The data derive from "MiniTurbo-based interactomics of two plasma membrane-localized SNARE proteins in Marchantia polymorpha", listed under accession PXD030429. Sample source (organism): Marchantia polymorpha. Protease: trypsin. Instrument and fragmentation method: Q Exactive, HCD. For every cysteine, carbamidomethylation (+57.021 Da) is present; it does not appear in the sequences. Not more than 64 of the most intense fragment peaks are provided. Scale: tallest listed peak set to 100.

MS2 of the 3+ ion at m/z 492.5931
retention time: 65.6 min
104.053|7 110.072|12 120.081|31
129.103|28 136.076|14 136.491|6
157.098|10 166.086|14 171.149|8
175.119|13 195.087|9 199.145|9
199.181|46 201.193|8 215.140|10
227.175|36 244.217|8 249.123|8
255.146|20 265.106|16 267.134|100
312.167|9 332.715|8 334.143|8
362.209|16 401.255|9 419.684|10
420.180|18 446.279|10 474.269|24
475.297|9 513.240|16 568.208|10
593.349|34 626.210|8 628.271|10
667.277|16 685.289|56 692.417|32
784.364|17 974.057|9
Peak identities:
- y2, 255.146
- y3, 312.167
- y5, 513.240
- y6, 628.271
- y7, 685.289
- y8, 784.364
- b5, 593.349
- b6, 692.417
- y7-18, 667.277
- y7-18^2, 334.143
- internal KAFV, 446.279
- imm. H, 110.072
- imm. F, 120.081
Top hit: FKAFVVVGDSNGHV, probability 0.98
Mods: none
Calculated monoisotopic mass: 1474.7569 Da
Error: +0.4 ppm
Matched intensity: 37%
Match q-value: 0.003
Peptide ends: one end was not made by the enzyme
Order not shown by the fragments: F1-V5, S10-N11, H13-V14